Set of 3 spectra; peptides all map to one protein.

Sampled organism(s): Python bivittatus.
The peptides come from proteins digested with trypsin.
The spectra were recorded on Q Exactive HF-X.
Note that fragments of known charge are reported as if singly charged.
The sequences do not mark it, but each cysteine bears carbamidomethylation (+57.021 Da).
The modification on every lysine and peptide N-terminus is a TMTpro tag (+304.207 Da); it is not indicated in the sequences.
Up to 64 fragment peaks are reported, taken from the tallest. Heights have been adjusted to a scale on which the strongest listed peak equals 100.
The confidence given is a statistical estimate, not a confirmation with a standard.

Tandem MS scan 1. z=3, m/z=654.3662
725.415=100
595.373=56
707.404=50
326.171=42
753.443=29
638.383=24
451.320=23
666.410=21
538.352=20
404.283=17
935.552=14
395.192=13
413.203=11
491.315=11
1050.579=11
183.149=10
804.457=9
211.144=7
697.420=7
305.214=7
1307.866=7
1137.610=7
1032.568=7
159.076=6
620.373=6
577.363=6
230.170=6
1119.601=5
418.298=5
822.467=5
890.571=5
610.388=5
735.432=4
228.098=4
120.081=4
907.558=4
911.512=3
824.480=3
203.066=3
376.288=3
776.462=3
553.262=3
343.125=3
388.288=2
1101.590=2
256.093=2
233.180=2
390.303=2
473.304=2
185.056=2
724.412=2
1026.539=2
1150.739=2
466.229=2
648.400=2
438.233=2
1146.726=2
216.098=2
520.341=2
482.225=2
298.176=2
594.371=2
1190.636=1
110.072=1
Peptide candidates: {"VSFSPLN[Deamidated]SASAGSK": "99%"}
Assignments:
725.415=100 = b4
595.373=56 = y3
707.404=50 = b4-H2O
326.171=42 = internal PLN[Deamidated]
753.443=29 = y5
638.383=24 = b3
451.320=23 = y1
666.410=21 = y4
538.352=20 = y2
404.283=17 = b1
935.552=14 = b6
395.192=13 = ?
413.203=11 = internal SPLN[Deamidated]
491.315=11 = b2
1050.579=11 = b7
183.149=10 = internal PL-CO
804.457=9 = b5-H2O
211.144=7 = internal PL
697.420=7 = a4
305.214=7 = tag ion
1307.866=7 = ?
1137.610=7 = b8
1032.568=7 = b7-H2O
159.076=6 = internal SA
620.373=6 = b3-H2O
577.363=6 = y3-H2O
230.170=6 = ?
1119.601=5 = b8-H2O
418.298=5 = ?
822.467=5 = b5
890.571=5 = ?
610.388=5 = a3
735.432=4 = y5-H2O
228.098=4 = ?
120.081=4 = F immonium
907.558=4 = a6
911.512=3 = y7
824.480=3 = y6
203.066=3 = internal N[Deamidated]S
376.288=3 = a1
776.462=3 = ?
553.262=3 = ?
343.125=3 = ?
388.288=2 = ?
1101.590=2 = ?
256.093=2 = ?
233.180=2 = ?
390.303=2 = ?
473.304=2 = b2-H2O
185.056=2 = internal N[Deamidated]S-H2O
724.412=2 = ?
1026.539=2 = y8
1150.739=2 = ?
466.229=2 = ?
648.400=2 = y4-H2O
438.233=2 = ?
1146.726=2 = ?
216.098=2 = internal SAG
520.341=2 = y2-H2O
482.225=2 = ?
298.176=2 = internal SPL
594.371=2 = ?
1190.636=1 = b9-H2O
110.072=1 = ?

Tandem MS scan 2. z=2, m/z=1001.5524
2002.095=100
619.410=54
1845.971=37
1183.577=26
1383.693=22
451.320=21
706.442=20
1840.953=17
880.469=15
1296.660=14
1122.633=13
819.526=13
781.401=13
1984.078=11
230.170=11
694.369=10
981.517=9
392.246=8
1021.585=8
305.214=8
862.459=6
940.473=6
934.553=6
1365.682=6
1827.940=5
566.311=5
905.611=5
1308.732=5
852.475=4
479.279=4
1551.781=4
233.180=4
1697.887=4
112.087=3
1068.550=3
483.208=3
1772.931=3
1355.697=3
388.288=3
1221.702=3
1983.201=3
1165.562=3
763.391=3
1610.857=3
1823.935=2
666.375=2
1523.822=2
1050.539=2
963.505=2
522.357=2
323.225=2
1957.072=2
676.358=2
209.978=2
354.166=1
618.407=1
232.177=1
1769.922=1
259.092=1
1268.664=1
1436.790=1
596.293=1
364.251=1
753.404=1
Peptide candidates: {"SSSQSVTSDLSPAK": "99%"}
Assignments:
2002.095=100 = prec
619.410=54 = y3
1845.971=37 = ?
1183.577=26 = b9
1383.693=22 = b11
451.320=21 = y1
706.442=20 = y4
1840.953=17 = ?
880.469=15 = b6
1296.660=14 = b10
1122.633=13 = y8
819.526=13 = y5
781.401=13 = b5
1984.078=11 = ?
230.170=11 = ?
694.369=10 = b4
981.517=9 = b7
392.246=8 = b1
1021.585=8 = y7
305.214=8 = tag ion
862.459=6 = b6-H2O
940.473=6 = ?
934.553=6 = y6
1365.682=6 = b11-H2O
1827.940=5 = ?
566.311=5 = b3
905.611=5 = ?
1308.732=5 = y10
852.475=4 = a6
479.279=4 = b2
1551.781=4 = b13
233.180=4 = ?
1697.887=4 = ?
112.087=3 = ?
1068.550=3 = b8
483.208=3 = ?
1772.931=3 = ?
1355.697=3 = a11
388.288=3 = ?
1221.702=3 = y9
1983.201=3 = ?
1165.562=3 = b9-H2O
763.391=3 = b5-H2O
1610.857=3 = y13
1823.935=2 = ?
666.375=2 = a4
1523.822=2 = y12
1050.539=2 = b8-H2O
963.505=2 = b7-H2O
522.357=2 = y2
323.225=2 = ?
1957.072=2 = ?
676.358=2 = b4-H2O
209.978=2 = ?
354.166=1 = ?
618.407=1 = ?
232.177=1 = ?
1769.922=1 = ?
259.092=1 = ?
1268.664=1 = a10
1436.790=1 = y11
596.293=1 = ?
364.251=1 = a1
753.404=1 = y12-H2O^2

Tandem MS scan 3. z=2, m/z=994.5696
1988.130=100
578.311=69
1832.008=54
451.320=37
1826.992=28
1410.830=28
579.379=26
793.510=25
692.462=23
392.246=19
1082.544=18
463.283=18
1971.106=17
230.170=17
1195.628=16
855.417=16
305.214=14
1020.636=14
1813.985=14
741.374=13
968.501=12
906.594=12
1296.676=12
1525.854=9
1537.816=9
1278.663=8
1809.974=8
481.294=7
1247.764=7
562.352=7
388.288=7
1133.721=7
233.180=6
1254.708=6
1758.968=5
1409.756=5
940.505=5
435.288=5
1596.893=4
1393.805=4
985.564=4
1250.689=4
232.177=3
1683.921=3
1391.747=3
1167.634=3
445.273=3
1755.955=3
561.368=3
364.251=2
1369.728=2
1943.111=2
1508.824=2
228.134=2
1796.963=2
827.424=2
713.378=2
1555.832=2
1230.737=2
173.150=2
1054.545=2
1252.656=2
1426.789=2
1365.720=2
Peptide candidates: {"SAN[Deamidated]YNLNLTLQK": "99%"}
Assignments:
1988.130=100 = prec
578.311=69 = b3
1832.008=54 = ?
451.320=37 = y1
1826.992=28 = ?
1410.830=28 = y9
579.379=26 = y2
793.510=25 = y4
692.462=23 = y3
392.246=19 = b1
1082.544=18 = b7
463.283=18 = b2
1971.106=17 = ?
230.170=17 = ?
1195.628=16 = b8
855.417=16 = b5
305.214=14 = tag ion
1020.636=14 = y6
1813.985=14 = ?
741.374=13 = b4
968.501=12 = b6
906.594=12 = y5
1296.676=12 = b9
1525.854=9 = y10
1537.816=9 = b11
1278.663=8 = b9-H2O
1809.974=8 = ?
481.294=7 = ?
1247.764=7 = y8
562.352=7 = y2-NH3
388.288=7 = ?
1133.721=7 = y7
233.180=6 = ?
1254.708=6 = ?
1758.968=5 = ?
1409.756=5 = b10
940.505=5 = a6
435.288=5 = a2
1596.893=4 = y11
1393.805=4 = y9-NH3
985.564=4 = prec-H2O^2
1250.689=4 = ?
232.177=3 = ?
1683.921=3 = ?
1391.747=3 = b10-H2O
1167.634=3 = a8
445.273=3 = b2-H2O
1755.955=3 = ?
561.368=3 = y2-H2O
364.251=2 = a1
1369.728=2 = ?
1943.111=2 = ?
1508.824=2 = y10-NH3
228.134=2 = internal NL
1796.963=2 = ?
827.424=2 = a5
713.378=2 = a4
1555.832=2 = ?
1230.737=2 = y8-NH3
173.150=2 = ?
1054.545=2 = a7
1252.656=2 = ?
1426.789=2 = ?
1365.720=2 = ?

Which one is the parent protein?
LIM domain-binding protein 3-like isoform X1 (LOC103060090, A0A9F5MYT2).

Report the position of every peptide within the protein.
SANYNLNLTLQK (71-82), VSFSPLNSASAGSK (118-131), SSSQSVTSDLSPAK (169-182).

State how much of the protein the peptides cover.
Covered residues: 40/313 (13%).